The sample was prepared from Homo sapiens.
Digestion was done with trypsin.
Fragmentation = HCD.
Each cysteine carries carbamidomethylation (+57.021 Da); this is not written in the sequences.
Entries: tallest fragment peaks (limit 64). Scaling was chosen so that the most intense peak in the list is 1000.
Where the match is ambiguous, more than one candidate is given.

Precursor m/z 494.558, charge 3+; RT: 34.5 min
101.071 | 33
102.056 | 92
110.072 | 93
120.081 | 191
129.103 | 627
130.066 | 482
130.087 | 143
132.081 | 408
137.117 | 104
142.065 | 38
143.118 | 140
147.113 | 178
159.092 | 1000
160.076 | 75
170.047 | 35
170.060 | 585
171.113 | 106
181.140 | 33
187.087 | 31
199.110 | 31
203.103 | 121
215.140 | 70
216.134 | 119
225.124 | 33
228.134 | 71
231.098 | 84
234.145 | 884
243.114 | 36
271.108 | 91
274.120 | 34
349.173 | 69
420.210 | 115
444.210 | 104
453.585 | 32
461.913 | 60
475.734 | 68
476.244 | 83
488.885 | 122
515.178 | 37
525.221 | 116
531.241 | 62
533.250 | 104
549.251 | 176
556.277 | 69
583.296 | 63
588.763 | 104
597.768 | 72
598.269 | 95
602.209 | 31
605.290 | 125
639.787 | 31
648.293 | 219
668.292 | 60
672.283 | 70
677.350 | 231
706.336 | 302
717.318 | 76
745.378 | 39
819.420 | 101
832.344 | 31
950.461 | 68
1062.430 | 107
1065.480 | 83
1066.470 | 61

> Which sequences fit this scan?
{"WTEDSWKEADSK": "99%"}

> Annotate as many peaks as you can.
159.092: immonium W, 234.145: y2+, 129.103: y1-H2O+, 677.350: y6+, 648.293: y11++, 147.113: y1+, 549.251: y5+, 130.087: y1-NH3+, 488.885: precursor-NH3+++, 203.103: int. TE-CO, 216.134: y2-H2O+, 420.210: y4+, 533.250: y9++, 444.210: int. KEAD, 588.763: y10-H2O++, 598.269: y10++ isotope, 102.056: immonium E, 231.098: int. TE, 1065.480: y9+, 597.768: y10++, 349.173: y3+, 475.734: y8++, 950.461: y8+, 531.241: y5-H2O+, 274.120: int. SW